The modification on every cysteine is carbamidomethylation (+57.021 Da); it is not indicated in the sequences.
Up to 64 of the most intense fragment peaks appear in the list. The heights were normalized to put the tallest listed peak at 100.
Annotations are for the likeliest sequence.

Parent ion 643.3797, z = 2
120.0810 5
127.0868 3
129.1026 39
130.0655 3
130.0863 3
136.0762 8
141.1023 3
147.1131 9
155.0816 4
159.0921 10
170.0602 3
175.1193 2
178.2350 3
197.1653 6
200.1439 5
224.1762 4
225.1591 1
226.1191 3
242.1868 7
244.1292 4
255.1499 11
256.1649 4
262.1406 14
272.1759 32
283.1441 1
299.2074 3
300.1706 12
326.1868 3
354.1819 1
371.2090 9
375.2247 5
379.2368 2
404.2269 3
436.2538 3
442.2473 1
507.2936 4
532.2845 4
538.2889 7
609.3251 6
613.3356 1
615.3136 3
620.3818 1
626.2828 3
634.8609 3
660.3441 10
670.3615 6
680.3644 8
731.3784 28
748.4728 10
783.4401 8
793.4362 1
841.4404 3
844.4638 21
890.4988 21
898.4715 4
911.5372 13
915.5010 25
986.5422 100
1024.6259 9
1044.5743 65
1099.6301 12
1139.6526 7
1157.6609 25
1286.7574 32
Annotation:
147.1131: y1 +K
262.1406: y2 +D
375.2247: y3 +L
538.2889: y4 +Y
609.3251: y5 +A
680.3644: y6 +A
890.4988: y8 +PL
1044.5743: y10 +GP
1157.6609: y11 +L
242.1868: b2 +KL
299.2074: b3 +G
748.4728: b8
911.5372: b9 +Y
1024.6259: b10 +L
1139.6526: b11 +D
129.1026: y1-H2O
130.0863: y1-NH3
244.1292: y2-H2O
224.1762: b2-H2O
225.1591: b2-NH3
379.2368: b4-NH3
256.1649: internal LAA
613.3356: internal PPLAAY
136.0762: imm. Y
Plausible peptides:
* KLGPPLAAYLDK (almost certain, 99%)
Mods: none
Monoisotopic mass: 1284.7442 Da
Cleavages seen: 10 of 11
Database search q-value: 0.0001
Source protein: ATP synthase subunit b (LOC113502221, A0A7E5WGH6)
Location: 108-119
Species: Trichoplusia ni
Precursor neutral mass: 1284.745 Da
Order not fixed by the main ion series: P5-L6

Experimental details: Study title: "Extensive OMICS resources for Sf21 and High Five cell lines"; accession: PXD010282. Species in the dataset: Spodoptera frugiperda and Trichoplusia ni. Sample conditions: strain: High Five; material: cells; extract: tryptic peptides, high pH reversed-phase prefractionated; method: MaxQuant Andromeda peak list, HCD FTMS. Proteolytic enzyme: trypsin. The peak lists were processed by MaxQuant, which moves fragments of known charge to their 1+ m/z.